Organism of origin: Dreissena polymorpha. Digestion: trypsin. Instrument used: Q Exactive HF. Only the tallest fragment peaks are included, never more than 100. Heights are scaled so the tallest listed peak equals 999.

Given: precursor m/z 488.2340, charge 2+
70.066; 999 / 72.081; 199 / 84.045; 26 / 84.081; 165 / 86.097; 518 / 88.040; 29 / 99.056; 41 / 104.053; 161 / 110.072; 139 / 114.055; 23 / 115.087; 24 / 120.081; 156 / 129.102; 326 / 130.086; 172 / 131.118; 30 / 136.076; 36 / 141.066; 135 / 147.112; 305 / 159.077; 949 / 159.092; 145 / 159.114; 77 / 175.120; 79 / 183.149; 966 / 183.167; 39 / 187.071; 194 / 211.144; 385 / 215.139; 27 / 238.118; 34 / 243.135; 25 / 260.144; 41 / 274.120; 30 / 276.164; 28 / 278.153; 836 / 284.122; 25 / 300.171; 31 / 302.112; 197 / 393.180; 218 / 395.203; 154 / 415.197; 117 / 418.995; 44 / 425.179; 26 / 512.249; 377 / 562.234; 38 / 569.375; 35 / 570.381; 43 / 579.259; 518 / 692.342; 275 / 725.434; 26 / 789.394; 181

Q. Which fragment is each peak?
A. [(147.112, "y1 +K"), (278.153, "y2 +M"), (393.180, "y3 +D"), (579.259, "y4 +W"), (692.342, "y5 +I"), (789.394, "y6 +P"), (395.203, "y6++"), (187.071, "b2 +DA"), (284.122, "b3 +P"), (129.102, "y1-H2O"), (130.086, "y1-NH3"), (260.144, "y2-H2O"), (562.234, "y4-NH3"), (88.040, "a1"), (159.077, "a2"), (183.149, "internal-PI-CO"), (211.144, "internal-PI"), (274.120, "internal-WD-CO"), (300.171, "internal-IW"), (302.112, "internal-WD"), (415.197, "internal-IWD"), (512.249, "internal-PIWD"), (70.066, "imm. P"), (84.081, "imm. K-NH3"), (86.097, "imm. L/I"), (104.053, "imm. M"), (159.092, "imm. W")]

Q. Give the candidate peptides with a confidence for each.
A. DAPIWDMK
Certainty: firm, 99%

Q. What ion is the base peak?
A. The peak at m/z 70.066 is the ion imm. P, which here means the immonium ion of proline.

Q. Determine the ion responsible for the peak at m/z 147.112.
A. m/z 147.112 represents y1, namely the last residue (K), charge 1+.